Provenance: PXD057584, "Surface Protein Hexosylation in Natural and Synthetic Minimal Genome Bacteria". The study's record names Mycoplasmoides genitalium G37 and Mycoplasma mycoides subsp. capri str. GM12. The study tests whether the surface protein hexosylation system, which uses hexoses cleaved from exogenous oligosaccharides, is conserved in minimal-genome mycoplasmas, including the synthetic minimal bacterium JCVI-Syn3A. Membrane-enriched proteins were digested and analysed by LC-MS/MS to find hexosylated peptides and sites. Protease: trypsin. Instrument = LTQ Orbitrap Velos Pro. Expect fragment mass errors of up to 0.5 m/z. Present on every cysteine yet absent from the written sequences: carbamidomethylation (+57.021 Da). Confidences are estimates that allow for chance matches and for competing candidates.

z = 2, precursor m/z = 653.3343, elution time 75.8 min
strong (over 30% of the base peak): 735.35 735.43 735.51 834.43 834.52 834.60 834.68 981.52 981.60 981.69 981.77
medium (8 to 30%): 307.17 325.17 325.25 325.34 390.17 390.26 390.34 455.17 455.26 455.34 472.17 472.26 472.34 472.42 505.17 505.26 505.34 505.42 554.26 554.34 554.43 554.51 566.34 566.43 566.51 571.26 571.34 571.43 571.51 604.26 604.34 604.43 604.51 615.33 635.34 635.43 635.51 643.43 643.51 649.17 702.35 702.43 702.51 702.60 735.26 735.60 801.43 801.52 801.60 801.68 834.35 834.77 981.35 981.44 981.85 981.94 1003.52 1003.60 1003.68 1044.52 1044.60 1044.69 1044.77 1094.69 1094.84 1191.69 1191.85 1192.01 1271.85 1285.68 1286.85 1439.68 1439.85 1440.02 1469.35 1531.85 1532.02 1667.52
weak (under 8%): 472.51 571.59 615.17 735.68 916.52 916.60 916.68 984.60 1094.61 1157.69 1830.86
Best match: NPIFVMVDSGAR
Conf.: probable
Other contenders: none found
Monoisotopic mass: 1304.6547 Da | Explained intensity: 26% | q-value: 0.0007 | Order not shown by the fragments: G10-R12
Labelled peaks: {"b3-H2O": 307.17, "b3": 325.25, "y4": 390.26, "b4-NH3": 455.26, "b4": 472.34, "y5": 505.34, "b5-NH3": 554.34, "b5": 571.43, "y6": 604.34, "b6": 702.43, "y7": 735.43, "b7": 801.60, "y8": 834.52, "b8": 916.60, "y9": 981.69, "b9": 1003.60, "y10": 1094.69, "y11": 1191.85}